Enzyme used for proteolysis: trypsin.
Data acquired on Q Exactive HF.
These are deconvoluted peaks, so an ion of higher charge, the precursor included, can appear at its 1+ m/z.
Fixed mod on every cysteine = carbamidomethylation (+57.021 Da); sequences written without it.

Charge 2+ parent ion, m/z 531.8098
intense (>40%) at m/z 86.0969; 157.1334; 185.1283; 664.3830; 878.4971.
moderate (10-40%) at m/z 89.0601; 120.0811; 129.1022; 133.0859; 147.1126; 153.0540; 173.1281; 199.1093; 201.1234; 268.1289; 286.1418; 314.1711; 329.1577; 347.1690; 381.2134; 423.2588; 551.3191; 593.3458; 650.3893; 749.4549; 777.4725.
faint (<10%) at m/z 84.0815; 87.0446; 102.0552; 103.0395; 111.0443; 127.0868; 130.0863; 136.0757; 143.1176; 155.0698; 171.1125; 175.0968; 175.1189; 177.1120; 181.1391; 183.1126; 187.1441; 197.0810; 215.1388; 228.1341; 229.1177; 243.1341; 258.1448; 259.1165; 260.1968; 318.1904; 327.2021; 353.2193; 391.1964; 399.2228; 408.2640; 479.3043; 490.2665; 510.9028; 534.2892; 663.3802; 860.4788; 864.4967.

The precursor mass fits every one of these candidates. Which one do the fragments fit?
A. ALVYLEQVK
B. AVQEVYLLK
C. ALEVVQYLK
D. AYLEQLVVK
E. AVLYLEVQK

C; ALEVVQYLK.

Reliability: highly likely, 85%
Other possibilities: ALEVVQYIK (less likely, 5%)
Peak annotations (first sequence):
84.0815  K-NH3 immonium
86.0969  L/I immonium
102.0552  E immonium
129.1022  y1-H2O
130.0863  y1-NH3
136.0757  Y immonium
147.1126  y1
157.1334  a2
185.1283  b2
201.1234  internal-EV-CO
215.1388  internal-LE-CO
228.1341  internal-VQ
229.1177  internal-EV
243.1341  internal-LE
260.1968  y2
314.1711  b3
327.2021  internal-VVQ
391.1964  internal-VQY
423.2588  y3
490.2665  internal-VVQY
534.2892  y4-NH3
551.3191  y4
650.3893  y5
749.4549  y6
860.4788  y7-H2O
878.4971  y7